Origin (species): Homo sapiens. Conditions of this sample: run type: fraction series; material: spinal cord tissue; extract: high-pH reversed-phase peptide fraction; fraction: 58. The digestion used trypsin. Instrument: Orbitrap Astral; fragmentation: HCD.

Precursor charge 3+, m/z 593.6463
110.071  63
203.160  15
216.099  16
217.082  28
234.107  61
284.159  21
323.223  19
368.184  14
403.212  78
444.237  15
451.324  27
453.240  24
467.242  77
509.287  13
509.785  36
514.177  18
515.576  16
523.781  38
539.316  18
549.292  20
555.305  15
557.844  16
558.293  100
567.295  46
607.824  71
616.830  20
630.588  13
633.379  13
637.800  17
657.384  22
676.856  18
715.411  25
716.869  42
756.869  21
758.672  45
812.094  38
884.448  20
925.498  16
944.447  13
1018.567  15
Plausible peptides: {"[+304.2071]-AYHEQLSVAEITN": "99%"}
Calculated mass: 1777.9171 Da | Precursor mass error: -0.0 ppm | Intensity explained: 55% | Backbone bonds with an ion: 8 of 12 | Measured neutral mass: 1777.917 Da | Specificity: one end was not made by the enzyme
Peaks accounted for: y2 +TN at 234.107, b2 +[+304.2071]-AY at 539.316, b4++ +HE at 403.212, b5++ +Q at 467.242, b6++ +L at 523.781, b7++ +S at 567.295, b8++ +V at 616.830, b10++ +AE at 716.869, y2-H2O at 216.099, y2-NH3 at 217.082, b7-H2O++ at 558.293, b8-H2O++ at 607.824, H immonium at 110.071